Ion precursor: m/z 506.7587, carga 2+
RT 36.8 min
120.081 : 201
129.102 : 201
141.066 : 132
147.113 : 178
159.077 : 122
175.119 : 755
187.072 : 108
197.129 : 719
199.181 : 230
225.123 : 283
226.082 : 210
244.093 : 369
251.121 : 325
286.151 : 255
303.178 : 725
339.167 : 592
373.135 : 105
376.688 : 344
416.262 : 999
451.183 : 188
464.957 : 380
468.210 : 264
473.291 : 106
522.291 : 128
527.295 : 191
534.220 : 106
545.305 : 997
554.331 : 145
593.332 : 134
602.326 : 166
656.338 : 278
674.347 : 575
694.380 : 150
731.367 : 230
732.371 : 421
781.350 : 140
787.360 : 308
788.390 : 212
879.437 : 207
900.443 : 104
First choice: (pyro)-QLNEELQR
Posterior probability: 99%
Next best: nothing close
Modified residues: cyclisation to pyroglutamate on the N-terminus | Formula: C42H69N13O16 | Calculated mass: 1011.4985 Da | Error: +4.3 ppm | Intensity explained: 63% | Cleavages seen: 6 of 7 | From protein: 1-phosphatidylinositol 3-phosphate 5-kinase (PIKFYVE, Q9Y2I7) | Protein positions: 95-102 | Taxon: Homo sapiens | Stretches of unproven order: Q1-L2
Fragment matches:
120.081 : 201 unassigned
129.102 : 201 unassigned
141.066 : 132 unassigned
147.113 : 178 unassigned
159.077 : 122 unassigned
175.119 : 755 y1
187.072 : 108 unassigned
197.129 : 719 a2
199.181 : 230 unassigned
225.123 : 283 b2
226.082 : 210 internal NE-H2O
244.093 : 369 internal NE
251.121 : 325 unassigned
286.151 : 255 y2-NH3
303.178 : 725 y2
339.167 : 592 b3
373.135 : 105 internal NEE
376.688 : 344 unassigned
416.262 : 999 y3
451.183 : 188 b4-NH3
464.957 : 380 unassigned
468.210 : 264 b4
473.291 : 106 unassigned
522.291 : 128 unassigned
527.295 : 191 y4-H2O
534.220 : 106 unassigned
545.305 : 997 y4
554.331 : 145 unassigned
593.332 : 134 unassigned
602.326 : 166 unassigned
656.338 : 278 y5-H2O
674.347 : 575 y5
694.380 : 150 unassigned
731.367 : 230 unassigned
732.371 : 421 unassigned
781.350 : 140 unassigned
787.360 : 308 unassigned
788.390 : 212 y6
879.437 : 207 unassigned
900.443 : 104 unassigned

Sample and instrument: The sample was prepared from Homo sapiens. Protease used: trypsin. Fragmented using HCD.